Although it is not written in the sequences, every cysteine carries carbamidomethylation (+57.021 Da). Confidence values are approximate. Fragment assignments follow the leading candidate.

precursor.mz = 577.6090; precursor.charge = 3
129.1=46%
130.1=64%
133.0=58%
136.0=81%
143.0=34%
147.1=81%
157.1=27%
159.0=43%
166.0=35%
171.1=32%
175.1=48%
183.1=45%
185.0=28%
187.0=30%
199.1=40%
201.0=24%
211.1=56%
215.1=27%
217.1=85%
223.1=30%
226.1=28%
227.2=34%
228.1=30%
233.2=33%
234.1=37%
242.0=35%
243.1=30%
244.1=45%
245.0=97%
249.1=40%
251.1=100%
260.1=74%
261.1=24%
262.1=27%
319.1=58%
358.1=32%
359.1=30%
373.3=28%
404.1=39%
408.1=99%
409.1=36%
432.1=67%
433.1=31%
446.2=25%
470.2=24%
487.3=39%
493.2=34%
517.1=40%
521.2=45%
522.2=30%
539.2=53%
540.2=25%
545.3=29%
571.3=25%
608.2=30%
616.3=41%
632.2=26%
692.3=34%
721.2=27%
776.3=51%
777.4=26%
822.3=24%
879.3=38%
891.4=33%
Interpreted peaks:
y1 +K 147.1
y2 +L 260.1
y3 +L 373.3
y3++ 187.0
y4 +N 487.3
y5 +E 616.3
y6 +C 776.3
y7 +D 891.4
y7++ 446.2
b2 +IP 211.1
b3 +F 358.1
b4 +Y 521.2
y1-H2O 129.1
b6-H2O 721.2
b7-H2O 822.3
a2 183.1
immonium Y 136.0
y6 iso1 777.4
Potential peptides:
  IPFYMSTDCENLLK | very strong
Elemental formula: C77H119N17O24S2 | Intensity explained: 29% | Bonds covered: 10 of 13 | Observed mass: 1729.805 Da

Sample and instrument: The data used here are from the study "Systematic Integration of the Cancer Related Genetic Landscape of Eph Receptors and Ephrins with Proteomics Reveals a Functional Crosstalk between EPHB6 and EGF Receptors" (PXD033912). organism=Homo sapiens. Sample details: strain: HEK293 Flp-In T-REx; material: cells; extract: streptavidin pulldown (BioID). The measurements were made on Orbitrap Fusion. The fragment scans are low resolution (about ±0.5 m/z).